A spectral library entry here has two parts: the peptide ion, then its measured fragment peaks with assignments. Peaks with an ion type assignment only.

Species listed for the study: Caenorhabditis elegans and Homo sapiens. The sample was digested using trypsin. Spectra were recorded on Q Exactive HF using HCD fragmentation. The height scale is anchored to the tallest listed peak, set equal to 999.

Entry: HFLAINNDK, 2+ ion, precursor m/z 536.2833
#1 [84.081,314] imm(K-NH3)
#2 [86.097,999] imm(L/I)
#3 [87.056,66] imm(N)
#4 [110.072,626] imm(H)
#5 [120.081,188] imm(F)
#6 [129.103,246] y1-H2O
#7 [130.086,157] y1-NH3
#8 [147.113,220] y1
#9 [257.140,222] a2
#10 [262.140,65] y2
#11 [285.135,189] b2
#12 [380.208,64] b3-H2O
#13 [469.261,63] b4
#14 [490.229,59] y4
#15 [787.435,57] y7
Reliability: almost certain, 99%

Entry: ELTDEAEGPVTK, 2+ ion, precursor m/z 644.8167
#1 [102.056,298] a1
#2 [129.103,545] y1-H2O
#3 [130.087,340] y1-NH3
#4 [147.113,602] y1
#5 [215.139,999] a2
#6 [225.124,201] b2-H2O
#7 [243.134,238] b2
#8 [248.161,275] y2
#9 [326.172,195] b3-H2O
#10 [444.282,115] y4
#11 [501.304,318] y5
#12 [630.349,158] y6
#13 [701.385,259] y7
#14 [830.429,161] y8
#15 [945.448,256] y9
#16 [1046.500,277] y10
Reliability: almost certain, 99%

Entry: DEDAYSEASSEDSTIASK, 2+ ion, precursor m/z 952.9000
#1 [136.076,293] imm(Y)
#2 [147.113,161] y1
#3 [187.071,118] internal-DA
#4 [217.080,254] a2
#5 [234.145,215] y2
#6 [245.076,403] b2
#7 [305.182,230] y3
#8 [342.092,154] b3-H2O
#9 [360.104,999] b3
#10 [418.265,198] y4
#11 [431.141,500] b4
#12 [606.345,123] y6
#13 [937.441,185] y9
#14 [1024.473,372] y10
#15 [1095.516,323] y11
#16 [1311.588,489] y13
#17 [1474.642,220] y14
Reliability: almost certain, 99%

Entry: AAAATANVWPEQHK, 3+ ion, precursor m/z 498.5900
#1 [110.072,180] imm(H)
#2 [115.087,838] a2
#3 [129.103,136] y1-H2O
#4 [130.087,83] y1-NH3
#5 [143.082,918] b2
#6 [145.097,93] internal-AT-CO
#7 [147.113,148] y1
#8 [159.092,930] imm(W)
#9 [173.092,111] internal-AT
#10 [186.088,111] internal-AN
#11 [186.125,55] a3
#12 [214.119,308] b3
#13 [226.119,187] internal-AAT-H2O
#14 [244.129,135] internal-AAT
#15 [266.161,150] y2-H2O
#16 [284.172,340] y2
#17 [285.154,82] b4
#18 [287.136,162] internal-TAN
#19 [319.667,64] y5²⁺
#20 [355.158,135] internal-PEQ
#21 [358.170,79] internal-ATAN
#22 [368.192,85] b5-H2O
#23 [386.203,78] b5
#24 [394.220,94] y3-H2O
#25 [395.207,61] y3-NH3
#26 [412.228,92] y3
#27 [439.231,60] b6-H2O
#28 [457.242,78] b6
#29 [492.221,139] internal-PEQH
#30 [541.271,59] y4
#31 [620.314,83] y5-H2O
#32 [638.326,999] y5
#33 [670.348,67] b8
#34 [806.396,71] y6-H2O
#35 [824.404,339] y6
#36 [1037.522,65] y8
#37 [1108.545,55] y9
Reliability: almost certain, 99%

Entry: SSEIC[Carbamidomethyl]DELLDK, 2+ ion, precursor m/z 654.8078
#1 [102.056,816] imm(E)
#2 [129.102,686] y1-H2O
#3 [130.086,441] y1-NH3
#4 [133.043,197] imm(C(cam))
#5 [147.077,372] a2
#6 [147.113,999] y1
#7 [157.061,419] b2-H2O
#8 [175.072,304] b2
#9 [244.130,326] y2-H2O
#10 [262.141,350] y2
#11 [286.103,714] b3-H2O
#12 [304.114,339] b3
#13 [375.224,215] y3
#14 [405.104,306] internal-C[Carbamidomethyl]DE
#15 [488.308,123] y4
#16 [518.191,199] internal-EIC[Carbamidomethyl]D
#17 [732.376,187] y6
#18 [892.410,429] y7
#19 [1005.491,280] y8
Reliability: almost certain, 99%

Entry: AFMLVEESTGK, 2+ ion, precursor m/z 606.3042
#1 [84.045,104] imm(E-H2O)
#2 [84.081,202] imm(K-NH3)
#3 [86.097,700] imm(L/I)
#4 [102.056,105] imm(E)
#5 [104.053,181] imm(M)
#6 [120.081,999] imm(F)
#7 [129.102,316] y1-H2O
#8 [130.086,185] y1-NH3
#9 [147.113,273] y1
#10 [185.165,64] internal-LV-CO
#11 [187.108,83] y2-NH3
#12 [191.118,456] a2
#13 [201.123,111] internal-VE-CO
#14 [204.135,104] y2
#15 [213.161,49] internal-LV
#16 [217.137,133] internal-ML-CO
#17 [219.113,453] b2
#18 [229.119,61] internal-VE
#19 [245.132,80] internal-ML
#20 [305.181,89] y3
#21 [350.154,130] b3
#22 [392.214,98] y4
#23 [521.258,90] y5
#24 [632.291,49] y6-H2O
#25 [650.301,170] y6
#26 [749.369,266] y7
#27 [862.452,161] y8
#28 [993.495,91] y9
Reliability: almost certain, 99%